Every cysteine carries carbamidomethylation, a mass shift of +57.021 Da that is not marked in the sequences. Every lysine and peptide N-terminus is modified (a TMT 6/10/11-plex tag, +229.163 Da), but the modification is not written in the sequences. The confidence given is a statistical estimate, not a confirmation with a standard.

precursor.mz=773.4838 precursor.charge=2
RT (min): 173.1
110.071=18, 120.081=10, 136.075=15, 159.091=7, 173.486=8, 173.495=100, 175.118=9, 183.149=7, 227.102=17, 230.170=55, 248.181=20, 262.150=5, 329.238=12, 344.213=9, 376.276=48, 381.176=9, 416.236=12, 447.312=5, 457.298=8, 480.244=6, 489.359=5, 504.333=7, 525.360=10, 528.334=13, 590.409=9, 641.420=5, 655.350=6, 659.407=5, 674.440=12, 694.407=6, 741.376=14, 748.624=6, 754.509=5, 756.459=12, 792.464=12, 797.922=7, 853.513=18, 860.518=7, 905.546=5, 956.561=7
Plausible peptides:
1. NIALLSDLTK (confidence 98%)
Mods: only the fixed ones; Formula: C64[13C]8H126N14[15N]2O20; Theoretical neutral mass: 1544.9543 Da; Matched intensity: 32%; Bond coverage: 7 of 9; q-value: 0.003; Peptide ends: one end was not made by the enzyme; Order not shown by the fragments: S6-D7, L8-T9
Marked peaks:
110.071=18 (?), 120.081=10 (?), 136.075=15 (?), 159.091=7 (?), 173.486=8 (?), 173.495=100 (?), 175.118=9 (?), 183.149=7 (?), 227.102=17 (?), 230.170=55 (whole tag), 248.181=20 (?), 262.150=5 (?), 329.238=12 (?), 344.213=9 (b1), 376.276=48 (y1), 381.176=9 (?), 416.236=12 (?), 447.312=5 (?), 457.298=8 (b2), 480.244=6 (?), 489.359=5 (?), 504.333=7 (?), 525.360=10 (?), 528.334=13 (b3), 590.409=9 (y3), 641.420=5 (b4), 655.350=6 (?), 659.407=5 (?), 674.440=12 (?), 694.407=6 (?), 741.376=14 (?), 748.624=6 (?), 754.509=5 (b5), 756.459=12 (?), 792.464=12 (y5), 797.922=7 (?), 853.513=18 (?), 860.518=7 (?), 905.546=5 (y6), 956.561=7 (b7)

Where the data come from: Sample species: Sus scrofa domesticus. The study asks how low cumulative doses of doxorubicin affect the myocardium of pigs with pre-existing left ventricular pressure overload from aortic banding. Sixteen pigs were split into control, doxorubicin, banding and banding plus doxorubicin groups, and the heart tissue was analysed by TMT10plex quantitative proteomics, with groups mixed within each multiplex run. Conditions of this sample: strain: Large White; material: myocardial tissue. Digestion: trypsin. Setup: Orbitrap Fusion, HCD.